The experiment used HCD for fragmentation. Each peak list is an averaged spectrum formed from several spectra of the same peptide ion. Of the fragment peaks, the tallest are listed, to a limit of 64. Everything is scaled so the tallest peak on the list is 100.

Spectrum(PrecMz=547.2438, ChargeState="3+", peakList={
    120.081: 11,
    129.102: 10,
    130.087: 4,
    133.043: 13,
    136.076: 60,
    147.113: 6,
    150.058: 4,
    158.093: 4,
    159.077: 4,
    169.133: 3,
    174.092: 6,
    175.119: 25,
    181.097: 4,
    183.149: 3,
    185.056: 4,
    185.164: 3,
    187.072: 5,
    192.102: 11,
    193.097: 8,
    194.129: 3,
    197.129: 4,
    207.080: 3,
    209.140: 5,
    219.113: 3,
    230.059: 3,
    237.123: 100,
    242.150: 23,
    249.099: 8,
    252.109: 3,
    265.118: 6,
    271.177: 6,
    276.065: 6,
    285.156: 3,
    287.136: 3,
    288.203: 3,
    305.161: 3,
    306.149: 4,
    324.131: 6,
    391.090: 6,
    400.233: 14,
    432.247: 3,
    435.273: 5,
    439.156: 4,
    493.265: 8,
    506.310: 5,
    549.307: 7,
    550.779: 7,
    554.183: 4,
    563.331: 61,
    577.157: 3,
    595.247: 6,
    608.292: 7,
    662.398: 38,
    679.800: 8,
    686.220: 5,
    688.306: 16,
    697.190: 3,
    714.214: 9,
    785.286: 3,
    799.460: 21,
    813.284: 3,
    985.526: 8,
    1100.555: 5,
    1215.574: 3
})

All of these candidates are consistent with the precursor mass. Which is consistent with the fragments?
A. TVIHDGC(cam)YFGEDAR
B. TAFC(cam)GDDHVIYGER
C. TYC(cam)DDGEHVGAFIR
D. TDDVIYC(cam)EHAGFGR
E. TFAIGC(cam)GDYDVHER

TYC(cam)DDGEHVGAFIR (C). Count of matched b and y ions: 3 for A, 2 for B, 16 for C, 1 for D and 1 for E.

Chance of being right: 99%
Peaks accounted for:
mz,ion
120.081,F immonium
133.043,C(cam) immonium
136.076,Y immonium
158.093,y_1-17
159.077,internal GE-28
175.119,y_1
187.072,internal GE
219.113,internal AF
237.123,a_2
265.118,b_2
271.177,y_2-17
276.065,internal C(cam)D
288.203,y_2
324.131,internal GEH
391.090,internal C(cam)DD
400.233,y_7^2
435.273,y_3
439.156,internal DGEH
493.265,y_9^2
506.310,y_4
550.779,y_10^2
563.331,y_5
608.292,y_11^2
662.398,y_6
679.800,y_12-17^2
688.306,y_12^2
799.460,y_7
985.526,y_9
1100.555,y_10
1215.574,y_11